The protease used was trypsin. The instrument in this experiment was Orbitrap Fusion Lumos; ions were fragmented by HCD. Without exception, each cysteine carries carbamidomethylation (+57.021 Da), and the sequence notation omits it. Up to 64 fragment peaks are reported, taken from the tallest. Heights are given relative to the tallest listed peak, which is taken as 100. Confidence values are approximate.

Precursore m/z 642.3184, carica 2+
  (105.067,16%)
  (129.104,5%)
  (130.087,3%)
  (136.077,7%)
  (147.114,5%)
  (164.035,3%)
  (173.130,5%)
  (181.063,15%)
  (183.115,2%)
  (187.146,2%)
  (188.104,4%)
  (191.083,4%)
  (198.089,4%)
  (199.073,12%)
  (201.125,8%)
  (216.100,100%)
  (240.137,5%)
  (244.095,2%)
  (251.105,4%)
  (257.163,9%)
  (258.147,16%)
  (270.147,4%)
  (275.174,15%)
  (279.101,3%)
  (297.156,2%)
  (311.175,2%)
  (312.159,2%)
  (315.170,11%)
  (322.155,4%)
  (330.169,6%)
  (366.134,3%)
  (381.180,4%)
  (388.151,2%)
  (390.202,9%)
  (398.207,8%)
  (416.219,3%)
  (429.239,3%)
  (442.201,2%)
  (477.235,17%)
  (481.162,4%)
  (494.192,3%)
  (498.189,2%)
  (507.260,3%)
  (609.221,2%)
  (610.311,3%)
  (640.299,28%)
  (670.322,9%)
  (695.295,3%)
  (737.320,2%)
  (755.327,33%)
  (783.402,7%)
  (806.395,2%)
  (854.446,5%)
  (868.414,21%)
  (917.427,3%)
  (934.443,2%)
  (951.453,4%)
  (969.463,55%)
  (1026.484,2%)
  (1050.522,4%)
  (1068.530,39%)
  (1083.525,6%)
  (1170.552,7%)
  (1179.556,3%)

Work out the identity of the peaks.
b(2)+ at 216.100; y(8)+ at 969.463; y(9)+ at 1068.530; y(6)+ at 755.327; y(5)+ at 640.299; y(7)+ at 868.414; y(4)+ at 477.235; y(2)-NH3+ at 258.147; y(2)+ at 275.174; b(2)-NH3+ at 199.073; b(3)+ at 315.170; y(3)+ at 390.202; y(2)-H2O+ at 257.163; b(4)-H2O+ at 398.207; int VT at 201.125; imm(Y) at 136.077; int TID at 330.169; y(1)-H2O+ at 129.104; y(1)+ at 147.114; int VT-CO at 173.130; int YS at 251.105; int DYSD at 481.162; y(8)-H2O+ at 951.453; y(9)-H2O+ at 1050.522; b(2)-H2O+ at 198.089; a(2)+ at 188.104; int VTID at 429.239; b(4)+ at 416.219; int DYS at 366.134; int DY at 279.101; y(1)-NH3+ at 130.087; int YSDQ at 494.192; y(10)-NH3+ at 1179.556; y(6)-H2O+ at 737.320; int VT-H2O at 183.115; b(3)-H2O+ at 297.156; int DQ at 244.095; int TID-H2O at 312.159

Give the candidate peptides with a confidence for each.
SQVTIDYSDQK
How sure: very strong